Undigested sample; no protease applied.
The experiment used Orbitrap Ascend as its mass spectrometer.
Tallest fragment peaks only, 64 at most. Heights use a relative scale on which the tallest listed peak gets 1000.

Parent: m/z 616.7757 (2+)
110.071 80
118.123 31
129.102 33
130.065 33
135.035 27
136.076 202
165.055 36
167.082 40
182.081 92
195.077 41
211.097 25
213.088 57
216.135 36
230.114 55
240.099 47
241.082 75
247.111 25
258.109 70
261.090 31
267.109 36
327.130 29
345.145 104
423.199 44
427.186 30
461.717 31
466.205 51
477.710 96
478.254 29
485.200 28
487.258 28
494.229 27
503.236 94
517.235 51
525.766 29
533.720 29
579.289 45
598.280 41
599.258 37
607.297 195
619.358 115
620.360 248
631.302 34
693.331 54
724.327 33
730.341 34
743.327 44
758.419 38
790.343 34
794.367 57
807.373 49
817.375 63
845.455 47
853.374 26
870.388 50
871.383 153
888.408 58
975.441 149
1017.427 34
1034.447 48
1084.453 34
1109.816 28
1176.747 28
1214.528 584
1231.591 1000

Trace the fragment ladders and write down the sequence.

The 2+ precursor at m/z 616.7757 corresponds to a neutral mass of 1231.537 Da.

Reading from the C-terminal end, the y series starts at water plus a proton (19.018):
y1 182.081: +163.063 = Y
y 730.341: +548.260 = a gap, not read here
y 817.375: +87.034 = S
y 975.441: +158.066 = possibly A + S, or G + T
Difference between MH+ and the last y ion: 257.10 = possibly A + W, or E + Q

b-ion ladder, read starting at the N-terminus, from a single proton (1.007):
b2 258.109: +257.102 = possibly A + W, or E + Q
b3 345.145: +87.036 = S
b 631.302: +286.157 = a gap, not read here
b 888.408: +257.106 = possibly A + W, or E + Q
End of the b ladder to MH+ - H2O: 326.13 = possibly Y + Y

The complement of y 817.375 lies 71.03 from b 345.145: A
The complement of y 730.341 lies 128.09 from b 631.302: K
The complement of y 182.081 lies 163.06 from b 888.408: Y

These steps get as far as [257.102 Da]SASK[257.106 Da]YY, leaving the gaps open.

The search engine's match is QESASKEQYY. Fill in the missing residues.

257.102 Da is QE, whose residues add up to 257.101.
257.106 Da is EQ, whose residues add up to 257.101.
The whole peptide comes to 1231.536 Da, against 1231.537 measured.

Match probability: 0.99
Fragment matches:
182.08 y1+
730.34 y5+
817.38 y6+
975.44 y8+
258.11 b2+
345.15 b3+
631.30 b6+
888.41 b8+
240.10 b2-H2O+
241.08 b2-NH3+
327.13 b3-H2O+
485.20 b5-H2O+
743.33 b7-NH3+
870.39 b8-H2O+
871.38 b8-NH3+
1034.45 b9-NH3+
517.24 b9-H2O++
230.11 a2+
136.08 immonium Y